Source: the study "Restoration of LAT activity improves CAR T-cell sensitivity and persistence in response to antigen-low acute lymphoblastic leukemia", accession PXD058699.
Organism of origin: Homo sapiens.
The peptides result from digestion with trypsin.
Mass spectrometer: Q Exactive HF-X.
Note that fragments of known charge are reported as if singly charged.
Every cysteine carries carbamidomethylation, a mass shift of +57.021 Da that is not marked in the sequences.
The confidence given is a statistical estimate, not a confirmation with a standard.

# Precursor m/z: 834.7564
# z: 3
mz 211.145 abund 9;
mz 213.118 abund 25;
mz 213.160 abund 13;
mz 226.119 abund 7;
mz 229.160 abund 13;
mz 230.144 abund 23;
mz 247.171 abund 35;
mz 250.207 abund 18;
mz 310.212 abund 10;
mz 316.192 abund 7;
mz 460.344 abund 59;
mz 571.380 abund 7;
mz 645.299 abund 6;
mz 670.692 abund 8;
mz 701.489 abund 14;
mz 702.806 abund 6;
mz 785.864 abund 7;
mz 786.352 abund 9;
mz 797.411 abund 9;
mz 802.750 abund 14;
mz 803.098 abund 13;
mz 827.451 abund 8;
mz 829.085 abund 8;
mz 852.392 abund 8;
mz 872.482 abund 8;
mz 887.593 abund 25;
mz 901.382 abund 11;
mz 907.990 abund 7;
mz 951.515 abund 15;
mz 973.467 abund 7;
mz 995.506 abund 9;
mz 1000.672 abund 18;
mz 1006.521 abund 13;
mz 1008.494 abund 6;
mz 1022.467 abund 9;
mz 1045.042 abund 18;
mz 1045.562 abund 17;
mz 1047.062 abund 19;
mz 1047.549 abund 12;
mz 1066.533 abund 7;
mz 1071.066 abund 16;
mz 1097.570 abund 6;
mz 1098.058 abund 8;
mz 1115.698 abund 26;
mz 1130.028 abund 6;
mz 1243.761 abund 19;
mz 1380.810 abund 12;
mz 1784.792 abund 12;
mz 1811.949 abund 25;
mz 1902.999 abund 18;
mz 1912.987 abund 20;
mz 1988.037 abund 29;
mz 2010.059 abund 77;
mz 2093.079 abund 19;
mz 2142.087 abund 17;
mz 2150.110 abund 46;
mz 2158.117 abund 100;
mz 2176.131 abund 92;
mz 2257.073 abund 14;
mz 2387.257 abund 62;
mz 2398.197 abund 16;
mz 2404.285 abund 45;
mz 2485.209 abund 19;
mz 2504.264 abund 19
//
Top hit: NK(+4)S(ph)TSSAMSGSHQDLSVIQPIVK(+4) (60%); or NK(+4)STSSAMS(ph)GSHQDLSVIQPIVK(+4) (10%); or NK(+4)STS(ph)SAMSGSHQDLSVIQPIVK(+4) (10%); or NK(+4)STSS(ph)AMSGSHQDLSVIQPIVK(+4) (10%)
Same sequence; the site is what is uncertain.
Source protein: Rab-3A-interacting protein (RAB3IP, Q96QF0)
Location: 286-308
Labelled peaks (first sequence): {"229.160": "b2-H2O", "230.144": "b2-NH3", "247.171": "b2", "250.207": "y2", "310.212": "internal PIV", "316.192": "b3-H3PO4", "460.344": "y4", "571.380": "y5-NH3", "645.299": "b13-H3PO4(2+)", "701.489": "y6", "702.806": "b14-H3PO4(2+)", "829.085": "prec-NH3(3+)", "852.392": "b17-H3PO4(2+)", "887.593": "y8", "901.382": "b17(2+)", "1000.672": "y9", "1045.042": "y20(2+)", "1115.698": "y10", "1243.761": "y11", "1380.810": "y12", "1988.037": "y19", "2158.117": "y21-H3PO4"}